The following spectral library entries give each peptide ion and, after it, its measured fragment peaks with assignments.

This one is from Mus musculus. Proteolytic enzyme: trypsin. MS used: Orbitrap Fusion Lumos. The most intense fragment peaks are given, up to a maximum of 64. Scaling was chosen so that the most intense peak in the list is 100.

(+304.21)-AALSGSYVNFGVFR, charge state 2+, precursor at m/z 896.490
120.080/7.4 immonium F
136.075/20.0 immonium Y
158.092/8.4 y1-NH3
171.113/5.6
175.119/26.9 y1
199.107/5.2
213.086/4.9
230.170/12.7
232.140/29.1
233.180/8.3
262.119/6.3
265.117/4.8
270.180/9.5
275.139/5.7
293.112/24.1
298.176/72.2
305.159/8.0 y2-NH3
305.214/14.3 tag ion
319.193/6.0
339.203/5.3
345.224/11.0
348.256/8.6 a1
376.150/6.6
376.251/17.4 b1
388.287/5.3
399.152/4.7
420.242/5.6
447.288/17.2 b2
451.319/18.6
461.239/20.2
474.266/41.5
478.278/4.9 y4
560.370/7.0 b3
590.283/10.6
627.178/5.0
686.345/100.0
722.359/6.0 y6-NH3
739.390/4.8 y6
791.458/7.9 b6
797.524/6.4
801.372/11.9
914.459/12.2
954.533/42.3 b7
1014.524/8.1
1100.554/5.4
1101.577/18.2
1145.558/5.5 y10
1167.624/4.9 b9
1201.599/8.9
1215.582/5.0 y11-NH3
1232.602/12.3 y11
1250.601/7.7
1346.693/6.3
1379.650/6.8
1416.719/9.3 y13
1487.754/6.6
1494.717/4.9
1614.805/6.2
1617.823/5.6
1619.824/8.6
1630.836/11.8
1631.835/31.7
1634.843/20.4
1709.763/5.2
Probability: 99%

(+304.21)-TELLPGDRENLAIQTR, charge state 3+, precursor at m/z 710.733
110.071/10.3
158.092/19.0 y1-NH3
175.118/65.2 y1
185.091/24.8
212.102/9.4
230.169/30.3
233.179/11.7
256.129/10.1
259.139/11.1 y2-NH3
270.107/14.7 internal PGD
276.166/9.8 y2
305.213/27.0 tag ion
314.672/9.5
323.224/28.7
350.198/11.5
369.188/11.0
387.198/9.7 y3-NH3
388.286/9.2
404.225/15.7 y3
406.261/15.1 b1
409.182/13.7
439.228/12.2
451.319/16.2
535.303/55.0 b2
538.223/9.1
588.345/18.7 y5
620.392/14.7 a3
648.387/73.3 b3
696.392/25.0
701.430/13.9 y6
761.471/57.4 b4
793.950/11.7
815.472/22.5 y7
853.413/9.5
863.470/10.2
942.508/9.1
944.514/24.8 y8
976.515/10.6
985.026/13.3
1030.568/14.9 b7
1044.600/9.3
1083.590/15.1 y9-NH3
1100.615/67.6 y9
1255.635/11.5 y11-NH3
1309.679/22.1
1335.679/12.4
1352.690/94.1 y12-NH3
1369.717/42.0 y12
1420.798/22.6
1466.772/11.9
1482.803/13.6 y13
1542.839/13.0 b11
1572.833/9.0
1595.886/28.1 y14
1613.877/36.5 b12
1726.938/27.6
1826.985/9.5
1856.020/21.1
1902.021/20.7
1932.022/21.0
1953.028/24.3
1970.045/100.0
1999.046/10.9
2113.174/16.7
Probability: 99%

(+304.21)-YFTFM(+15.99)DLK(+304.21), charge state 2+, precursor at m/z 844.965
110.071/17.4
110.300/6.8
120.081/19.0 immonium F
136.076/11.7 immonium Y
140.323/7.7
142.948/7.0
143.234/7.8
144.905/7.6
153.206/8.6
162.077/7.8
164.631/8.8
175.118/14.0
181.792/9.0
218.863/8.6
230.170/58.7
233.180/28.5
248.195/10.9
276.218/12.2
288.203/11.9
293.178/10.8
293.272/11.7
305.214/67.0 tag ion
319.193/19.5
376.288/12.2
380.121/11.4
388.289/14.8
404.279/10.6
440.283/50.5 a1
451.320/100.0 y1
468.277/89.8 b1
564.405/82.7 y2
587.350/17.9 a2
594.305/11.8
615.346/44.3 b2
679.429/21.9 y3
698.382/15.3 b3-H2O
716.395/43.8 b3
730.371/19.9
762.470/33.6 y4-CH4SO
835.469/53.3 a4
863.462/34.2 b4
876.484/17.5
909.534/20.5 y5-CH4SO
1010.584/27.6 y6-CH4SO
1061.526/54.3 b6-CH4SO
1125.526/22.5 b6
1157.653/21.8 y7-CH4SO
1395.758/12.4
1463.780/18.4
1464.791/57.1
1513.467/12.4
1528.746/13.9
1530.782/12.0
1624.922/92.5
Probability: 99%

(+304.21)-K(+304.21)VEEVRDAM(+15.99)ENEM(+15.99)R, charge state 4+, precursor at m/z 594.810
158.092/4.9 y1-NH3
175.119/13.8 y1
230.170/6.6
241.130/2.8
258.156/31.2 y2-CH4SO
272.161/2.8
322.154/11.1 y2
501.242/7.2 y4-CH4SO
547.339/3.1
565.240/3.5 y4
630.285/5.6 y5-CH4SO
694.282/2.7 y5
696.365/11.0
717.699/9.5
737.517/4.3 b1
784.359/7.3
836.586/4.0 b2
848.356/4.2 y7-CH4SO
899.384/4.1
965.628/7.1 b3
1066.676/5.1 a4
1094.671/34.5 b4
1124.112/5.2
1154.555/20.5
1156.110/5.1
1189.724/12.4
1193.736/4.2 b5
1218.553/20.3 y10-CH4SO
1282.551/5.7 y10
1367.854/2.5
1436.874/10.4 a7
1447.840/6.9 b7-NH3
1464.867/5.1 b7
1518.876/3.3 b8-NH3
1622.008/2.8
1693.973/4.6
1747.978/2.5 b10-CH4SO
1782.149/5.2
1830.928/3.1
1862.030/4.8 b11-CH4SO
1898.031/3.2 a11
1925.954/4.3
1926.025/4.6 b11
1927.944/9.1
1963.074/8.7
1989.944/3.3
1991.068/13.6 b12-CH4SO
2002.042/2.5
2019.060/4.0
2027.073/6.1 a12
2055.069/11.1 b12
2088.083/29.4
2118.193/2.4
2134.069/4.0
2152.083/25.7
2162.182/8.7
2169.163/2.6
2181.080/2.9
2199.101/3.2
2216.080/6.6
2226.182/7.5
2248.219/86.0
2294.206/4.7
2312.217/100.0
Probability: 99%